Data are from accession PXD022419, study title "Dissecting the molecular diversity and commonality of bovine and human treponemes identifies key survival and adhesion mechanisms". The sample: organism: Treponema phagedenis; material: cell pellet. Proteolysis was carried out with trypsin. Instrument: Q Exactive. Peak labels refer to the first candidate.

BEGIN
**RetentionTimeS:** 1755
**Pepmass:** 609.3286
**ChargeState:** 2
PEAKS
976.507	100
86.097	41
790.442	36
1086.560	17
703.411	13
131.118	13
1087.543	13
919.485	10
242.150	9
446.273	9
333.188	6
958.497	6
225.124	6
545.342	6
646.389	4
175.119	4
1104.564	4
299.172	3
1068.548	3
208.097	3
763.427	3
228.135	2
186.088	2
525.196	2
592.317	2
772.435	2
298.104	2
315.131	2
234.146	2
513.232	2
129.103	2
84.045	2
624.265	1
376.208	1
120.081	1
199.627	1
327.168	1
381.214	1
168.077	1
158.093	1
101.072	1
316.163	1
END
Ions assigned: 84.045 [immonium E-H2O], 86.097 [immonium L/I], 101.072 [immonium Q], 158.093 [y1-NH3], 175.119 [y1], 186.088 [internal QG], 225.124 [b2-NH3], 242.150 [b2], 299.172 [b3], 315.131 [internal QGE], 316.163 [y3-NH3], 333.188 [y3], 446.273 [y4], 545.342 [y5], 646.389 [y6], 703.411 [y7], 772.435 [y8-H2O], 790.442 [y8], 919.485 [y9], 958.497 [y10-H2O], 976.507 [y10], 1086.560 [y11-H2O], 1087.543 [y11-NH3], 1104.564 [y11]
Best candidate: IQGESGTVISAR
Confidence in the match: firm
Modified residues: none
Molecular formula: C50H88N16O19
Residues whose order the peaks leave open: S10-A11